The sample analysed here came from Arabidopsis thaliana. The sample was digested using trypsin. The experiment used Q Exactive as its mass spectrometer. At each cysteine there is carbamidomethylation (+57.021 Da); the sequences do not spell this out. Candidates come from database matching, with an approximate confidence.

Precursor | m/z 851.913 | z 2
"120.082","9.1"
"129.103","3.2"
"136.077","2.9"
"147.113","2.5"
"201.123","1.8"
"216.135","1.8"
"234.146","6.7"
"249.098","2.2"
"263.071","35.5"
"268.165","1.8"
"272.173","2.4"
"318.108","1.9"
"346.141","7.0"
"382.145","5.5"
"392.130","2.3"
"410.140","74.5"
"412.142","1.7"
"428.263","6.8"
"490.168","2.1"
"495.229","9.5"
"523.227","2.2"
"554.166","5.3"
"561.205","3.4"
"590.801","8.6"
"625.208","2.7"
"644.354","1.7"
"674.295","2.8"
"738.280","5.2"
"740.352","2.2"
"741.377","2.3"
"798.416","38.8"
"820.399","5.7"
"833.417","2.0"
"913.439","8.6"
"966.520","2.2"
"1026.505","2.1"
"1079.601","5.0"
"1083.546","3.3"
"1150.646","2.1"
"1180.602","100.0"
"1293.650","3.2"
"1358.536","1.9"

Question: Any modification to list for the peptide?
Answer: Yes, as follows: oxidation on M1.

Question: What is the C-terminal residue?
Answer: Arginine, i.e. R.

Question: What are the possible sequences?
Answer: M[Oxidation]DFIPGIDGPSEGVPR
Posterior probability: 99%

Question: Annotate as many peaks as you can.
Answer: 120.082 imm F | 263.071 b2 | 268.165 IPG internal | 272.173 y2 | 346.141 b3-CH4SO | 382.145 a3 | 392.130 b3-H2O | 410.140 b3 | 428.263 y4 | 495.229 a4 | 523.227 b4 | 590.801 y12++ | 798.416 y8 | 913.439 y9 | 1083.546 y11 | 1180.602 y12

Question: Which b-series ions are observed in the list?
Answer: b2, b3 and b4.

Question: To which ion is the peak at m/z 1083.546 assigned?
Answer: The peak at m/z 1083.546 is the ion y11, which here means the last 11 residues (GIDGPSEGVPR), charge 1+.

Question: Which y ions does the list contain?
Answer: y2, y4, y8, y9, y11 and y12.